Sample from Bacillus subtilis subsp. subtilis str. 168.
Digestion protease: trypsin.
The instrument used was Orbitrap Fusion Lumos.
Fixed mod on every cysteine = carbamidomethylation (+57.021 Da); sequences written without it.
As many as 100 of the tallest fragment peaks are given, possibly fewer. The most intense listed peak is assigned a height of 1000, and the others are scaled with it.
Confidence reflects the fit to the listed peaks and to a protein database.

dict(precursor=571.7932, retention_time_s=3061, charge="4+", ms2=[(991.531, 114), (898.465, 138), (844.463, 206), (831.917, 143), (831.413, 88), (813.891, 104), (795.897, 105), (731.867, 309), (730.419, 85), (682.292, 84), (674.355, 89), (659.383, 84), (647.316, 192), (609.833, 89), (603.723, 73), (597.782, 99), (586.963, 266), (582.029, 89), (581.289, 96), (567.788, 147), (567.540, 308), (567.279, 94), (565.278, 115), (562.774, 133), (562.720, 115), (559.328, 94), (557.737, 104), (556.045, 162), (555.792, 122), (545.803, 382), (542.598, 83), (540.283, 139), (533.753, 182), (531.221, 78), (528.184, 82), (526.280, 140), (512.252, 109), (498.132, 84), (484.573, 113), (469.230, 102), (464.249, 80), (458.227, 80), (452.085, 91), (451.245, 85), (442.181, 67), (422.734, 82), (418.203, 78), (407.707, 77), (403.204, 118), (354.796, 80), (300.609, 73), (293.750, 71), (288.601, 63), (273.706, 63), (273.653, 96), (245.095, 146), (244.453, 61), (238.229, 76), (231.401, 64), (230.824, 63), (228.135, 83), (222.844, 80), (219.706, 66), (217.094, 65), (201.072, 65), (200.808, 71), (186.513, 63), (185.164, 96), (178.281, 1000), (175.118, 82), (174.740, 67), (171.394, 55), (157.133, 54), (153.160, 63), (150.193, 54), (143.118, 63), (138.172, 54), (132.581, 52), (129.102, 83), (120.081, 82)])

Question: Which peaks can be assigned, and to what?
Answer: 175.118 y(1) | 418.203 y(3) | 273.653 y(4)^2 | 659.383 y(5) | 730.419 y(6) | 844.463 y(7) | 422.734 y(7)^2 | 991.531 y(8) | 545.803 y(9)^2 | 609.833 y(10)^2 | 674.355 y(11)^2 | 731.867 y(12)^2 | 795.897 y(13)^2 | 831.413 y(14)^2 | 586.963 y(15)^3 | 526.280 b(4) | 469.230 b(8)^2 | 533.753 b(9)^2 | 597.782 b(10)^2 | 647.316 b(11)^2 | 542.598 b(14)^3 | 403.204 b(7)-17^2 | 555.792 precursor-64^4 | 567.540 precursor-17^4 | 120.081 Imm-F | 556.045 precursor-64^4 isotope | 567.788 precursor-17^4 isotope | 831.917 y(14)^2 isotope

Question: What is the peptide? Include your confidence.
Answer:
#1 M[Oxidation]KHLPAQDEQVFNAIKNER (95%)

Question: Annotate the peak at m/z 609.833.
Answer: Assignment for m/z 609.833: y(10)^2, i.e. the last 10 residues (QVFNAIKNER), charge 2+.

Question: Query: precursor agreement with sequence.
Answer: With a calculated m/z of 571.7930, the error comes to +0.3 ppm.

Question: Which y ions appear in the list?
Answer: y1, y3, y4, y5, y6, y7, y8, y9, y10, y11, y12, y13, y14 and y15.

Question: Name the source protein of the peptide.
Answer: Serine hydroxymethyltransferase (glyA, P39148), residues 1 to 19.